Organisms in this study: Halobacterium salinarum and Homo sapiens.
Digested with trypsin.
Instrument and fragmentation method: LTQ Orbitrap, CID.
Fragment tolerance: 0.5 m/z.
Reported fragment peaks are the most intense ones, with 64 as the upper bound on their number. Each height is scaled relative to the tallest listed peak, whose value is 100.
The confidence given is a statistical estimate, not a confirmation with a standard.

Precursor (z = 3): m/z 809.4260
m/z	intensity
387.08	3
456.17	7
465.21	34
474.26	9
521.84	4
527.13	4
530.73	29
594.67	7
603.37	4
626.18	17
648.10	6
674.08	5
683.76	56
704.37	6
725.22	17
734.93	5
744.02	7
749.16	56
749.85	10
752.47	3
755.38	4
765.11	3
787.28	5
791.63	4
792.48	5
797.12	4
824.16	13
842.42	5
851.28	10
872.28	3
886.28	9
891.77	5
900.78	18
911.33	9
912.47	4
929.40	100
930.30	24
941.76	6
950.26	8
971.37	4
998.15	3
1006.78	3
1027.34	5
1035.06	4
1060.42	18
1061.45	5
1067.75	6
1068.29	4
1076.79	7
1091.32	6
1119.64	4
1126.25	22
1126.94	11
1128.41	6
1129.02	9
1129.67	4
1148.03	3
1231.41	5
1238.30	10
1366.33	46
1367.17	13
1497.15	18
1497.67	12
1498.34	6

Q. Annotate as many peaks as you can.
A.
mz,ion
474.26,y4
603.37,y5 +E
704.37,y6 +T
929.40,y8 +PQ
465.21,y8(2+)
1060.42,y9 +M
530.73,y9(2+)
594.67,y11(2+) +GA
851.28,y16(2+)
900.78,y17(2+) +V
1129.02,y22(2+)
527.13,b6
626.18,b7 +V
725.22,b8 +V
824.16,b9 +V
1238.30,b13
1366.33,b15 +GA
683.76,b15(2+)
1497.67,b16 +M
749.16,b16(2+)
1027.34,b21(2+)
1126.25,b23(2+) +VV
456.17,y4-H2O
911.33,y8-H2O or a10
930.30,y8 13C
1061.45,y9 13C
1367.17,b15 13C

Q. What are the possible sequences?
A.
1. AVDGALVVVDAVEGAMPQTETVVR (confidence 0.99)

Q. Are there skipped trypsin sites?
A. None.